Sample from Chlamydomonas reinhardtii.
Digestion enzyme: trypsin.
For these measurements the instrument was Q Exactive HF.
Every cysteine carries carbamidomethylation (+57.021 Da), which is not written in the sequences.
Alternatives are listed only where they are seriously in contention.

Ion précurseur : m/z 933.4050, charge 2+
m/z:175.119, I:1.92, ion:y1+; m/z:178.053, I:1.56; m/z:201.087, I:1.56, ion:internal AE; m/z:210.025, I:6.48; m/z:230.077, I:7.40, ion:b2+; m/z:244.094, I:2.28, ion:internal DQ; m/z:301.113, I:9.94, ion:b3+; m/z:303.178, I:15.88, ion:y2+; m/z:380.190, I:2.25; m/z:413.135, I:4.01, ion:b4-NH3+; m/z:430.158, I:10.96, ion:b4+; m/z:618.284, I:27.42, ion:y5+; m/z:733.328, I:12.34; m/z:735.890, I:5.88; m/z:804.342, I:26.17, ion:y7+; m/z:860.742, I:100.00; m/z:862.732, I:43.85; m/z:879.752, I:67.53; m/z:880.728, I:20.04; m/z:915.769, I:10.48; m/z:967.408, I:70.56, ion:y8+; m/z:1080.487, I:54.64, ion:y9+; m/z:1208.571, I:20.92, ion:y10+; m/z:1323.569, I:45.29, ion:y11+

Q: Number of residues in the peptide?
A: 16 residues long.

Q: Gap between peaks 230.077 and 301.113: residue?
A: A residue mass of 71.037, that of alanine (A), matches the observed gap of 71.036.

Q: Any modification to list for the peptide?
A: None.

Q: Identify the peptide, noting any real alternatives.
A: DNAEIDQLYADAEDQR
Conf.: high, 90%

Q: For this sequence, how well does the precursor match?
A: Taking 933.4110 as the calculated m/z, the error equals -6.5 ppm.